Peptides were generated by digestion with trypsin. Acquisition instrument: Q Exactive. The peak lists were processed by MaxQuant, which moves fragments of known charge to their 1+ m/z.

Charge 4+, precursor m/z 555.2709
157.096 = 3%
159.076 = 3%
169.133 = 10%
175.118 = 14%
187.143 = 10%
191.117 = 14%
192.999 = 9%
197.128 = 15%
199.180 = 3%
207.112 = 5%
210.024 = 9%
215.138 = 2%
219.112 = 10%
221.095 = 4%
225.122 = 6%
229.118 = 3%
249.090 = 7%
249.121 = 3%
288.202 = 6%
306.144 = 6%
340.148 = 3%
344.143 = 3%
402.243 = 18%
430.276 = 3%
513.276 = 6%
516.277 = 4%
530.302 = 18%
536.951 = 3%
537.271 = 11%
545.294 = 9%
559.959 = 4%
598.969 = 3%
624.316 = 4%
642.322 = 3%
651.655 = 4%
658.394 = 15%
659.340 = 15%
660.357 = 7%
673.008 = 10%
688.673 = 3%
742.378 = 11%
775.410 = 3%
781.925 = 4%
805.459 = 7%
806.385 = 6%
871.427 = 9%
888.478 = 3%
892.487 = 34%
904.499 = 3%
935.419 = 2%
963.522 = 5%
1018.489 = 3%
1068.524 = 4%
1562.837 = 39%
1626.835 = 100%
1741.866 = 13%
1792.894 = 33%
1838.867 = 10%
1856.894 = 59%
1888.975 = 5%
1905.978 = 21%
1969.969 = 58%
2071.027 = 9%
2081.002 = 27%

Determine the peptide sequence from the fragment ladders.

The precursor ion at m/z 555.2709 carries charge 4+, so its neutral mass is 2217.054 Da.

The y ladder begins at 19.018 (water plus a proton) and is read from the C-terminus:
y1 175.118: +156.100 = R
y2 288.202: +113.084 = L/I
y3 402.243: +114.041 = N
y4 530.302: +128.059 = Q
y5 659.340: +129.038 = E
y6 806.385: +147.045 = M(+15.99)
y7 935.419: +129.034 = E
y(n) 1626.835: +691.416 = a stretch of undetermined residues
y(n) 1741.866: +115.031 = D
y(n) 1856.894: +115.028 = D
y(n) 1969.969: +113.075 = L/I
y(n) 2071.027: +101.058 = T
Step from the last y ion to MH+: 147.03 = M(+15.99)

That gives M[+15.9949]TLDD<gap 691.416>EM[+15.9949]EQNLR; these steps do not settle the rest. L is written for L/I.

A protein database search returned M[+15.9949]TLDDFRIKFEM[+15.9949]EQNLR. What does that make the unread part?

- FRIKF: calculated 691.417, observed 691.416
Its calculated mass is 2217.056 Da, and the precursor gives 2217.054.

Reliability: almost certain, 99%
Fragment annotation:
1626.84 → y12
1856.89 → y14
1969.97 → y15
1562.84 → y12-64
1792.89 → y14-64
1905.98 → y15-64
530.30 → y4
402.24 → y3
197.13 → TL-18 internal
659.34 → y5
175.12 → y1
1741.87 → y13
742.38 → y6-64
187.14 → TL-28 internal
1838.87 → y14-18
871.43 → y13(2+)
2071.03 → y16
249.09 → b2
513.28 → y4-17
288.20 → y2
806.39 → y6
221.10 → a2
344.14 → LDD internal
229.12 → LD internal
1018.49 → y8-64
642.32 → b10(2+)
215.14 → TL internal
935.42 → y7